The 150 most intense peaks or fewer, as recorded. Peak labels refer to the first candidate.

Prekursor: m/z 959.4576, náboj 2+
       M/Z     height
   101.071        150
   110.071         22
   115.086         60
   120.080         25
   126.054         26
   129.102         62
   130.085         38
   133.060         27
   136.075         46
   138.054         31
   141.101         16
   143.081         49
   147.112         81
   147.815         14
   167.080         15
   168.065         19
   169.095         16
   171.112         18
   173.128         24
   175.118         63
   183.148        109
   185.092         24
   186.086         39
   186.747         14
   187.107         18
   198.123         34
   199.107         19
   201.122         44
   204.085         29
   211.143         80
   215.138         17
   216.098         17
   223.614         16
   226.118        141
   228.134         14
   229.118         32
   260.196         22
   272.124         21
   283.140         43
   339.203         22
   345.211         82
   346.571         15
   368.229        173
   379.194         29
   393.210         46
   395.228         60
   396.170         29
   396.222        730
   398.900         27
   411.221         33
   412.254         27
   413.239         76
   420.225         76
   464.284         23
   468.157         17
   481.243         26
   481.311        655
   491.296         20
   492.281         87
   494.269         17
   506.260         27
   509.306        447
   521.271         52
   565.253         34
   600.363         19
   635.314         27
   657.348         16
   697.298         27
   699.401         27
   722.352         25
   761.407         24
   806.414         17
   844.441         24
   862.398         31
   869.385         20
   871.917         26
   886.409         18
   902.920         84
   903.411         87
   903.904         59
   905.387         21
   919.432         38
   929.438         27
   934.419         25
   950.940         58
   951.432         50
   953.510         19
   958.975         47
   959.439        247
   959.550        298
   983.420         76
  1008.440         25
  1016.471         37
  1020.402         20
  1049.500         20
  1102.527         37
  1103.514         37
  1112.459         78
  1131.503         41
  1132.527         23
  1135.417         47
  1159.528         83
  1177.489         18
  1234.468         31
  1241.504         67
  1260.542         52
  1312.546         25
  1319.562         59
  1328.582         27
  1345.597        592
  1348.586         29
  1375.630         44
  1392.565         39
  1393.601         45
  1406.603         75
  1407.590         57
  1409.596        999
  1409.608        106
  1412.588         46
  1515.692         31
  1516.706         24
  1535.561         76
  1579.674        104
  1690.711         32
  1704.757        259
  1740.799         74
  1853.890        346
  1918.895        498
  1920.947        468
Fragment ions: y1 (147.112) | y2 (260.196) | y3 (420.225) | y4 (521.271) | y5 (635.314) | y6 (722.352) | y7 (869.385) | y8 (983.420) | y9 (1112.459) | y10 (1241.504) | y11 (1312.546) | y12 (1409.608) | y14 (1579.674) | y16^2+ (902.920) | b2 (211.143) | b3 (339.203) | b4 (396.222) | b5 (509.306) | y1-H2O (129.102) | y1-NH3 (130.085) | y8-CH4SO (919.432) | y12-CH4SO (1345.597) | y12-NH3 (1392.565) | y15-NH3 (1690.711) | b4-NH3 (379.194) | b5-H2O (491.296) | b5-NH3 (492.281) | a2 (183.148) | a4 (368.229) | a5 (481.311) | precursor-NH3^2+ (950.940) | int(PQG) (283.140) | int(LPAE) (411.221) | immonium Q (101.071)
Proposed peptide: LPQGLPAEENM(+15.99)SNTC(+57.02)LK [high]
Elemental formula: C79H132N22O29S2; Monoisotopic mass: 1916.8972 Da; Precursor mass error: +1.8 ppm; Cleavages seen: 16 of 16; Protein's organism: Homo sapiens; Order not fixed by the main ion series: none

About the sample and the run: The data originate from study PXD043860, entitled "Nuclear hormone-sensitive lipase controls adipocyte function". Organism of origin: Homo sapiens. enzyme=trypsin. Instrument = Q Exactive. These are deconvoluted peaks, so an ion of higher charge, the precursor included, can appear at its 1+ m/z.